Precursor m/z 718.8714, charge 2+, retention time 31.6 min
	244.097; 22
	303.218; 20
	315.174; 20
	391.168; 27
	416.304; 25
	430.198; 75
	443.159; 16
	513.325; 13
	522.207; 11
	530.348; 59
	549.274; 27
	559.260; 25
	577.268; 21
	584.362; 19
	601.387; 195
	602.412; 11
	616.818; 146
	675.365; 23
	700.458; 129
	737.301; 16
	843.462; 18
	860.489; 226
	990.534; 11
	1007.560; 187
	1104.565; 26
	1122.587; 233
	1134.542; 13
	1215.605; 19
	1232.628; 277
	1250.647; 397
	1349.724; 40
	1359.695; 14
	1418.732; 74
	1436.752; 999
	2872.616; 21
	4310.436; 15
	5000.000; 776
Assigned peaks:
mz,ion
303.218,y(2)
416.304,y(3)
530.348,y(4)
601.387,y(5)
700.458,y(6)
860.489,y(7)
1007.560,y(8)
1122.587,y(9)
1250.647,y(10)
1349.724,y(11)
675.365,y(11)^2
315.174,b(3)
430.198,b(4)
577.268,b(5)
737.301,b(6)
1134.542,b(10)
513.325,y(4)-NH3
584.362,y(5)-NH3
843.462,y(7)-NH3
990.534,y(8)-NH3
1232.628,y(10)-H2O
616.818,y(10)-H2O^2
559.260,b(5)-H2O
549.274,a(5)
1436.752,precursor
244.097,internal QD
391.168,internal QDF
522.207,internal DFC[Carbamidomethyl]V
Possible identities:
1) SVQDFC[Carbamidomethyl]VANLKR	0.99
Modifications: carbamidomethylation on C6
Elemental formula: C61H101N19O19S
Cleavages seen: 10 of 11
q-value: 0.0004
Order taken from the database: K11-R12

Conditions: The sample was prepared from Arabidopsis thaliana. The sample: material: seedlings; time: 10 days; extract: anti-GFP immunoprecipitation. Peptides were produced with trypsin as the protease. Acquisition details: instrument timsTOF Pro, fragmentation CID.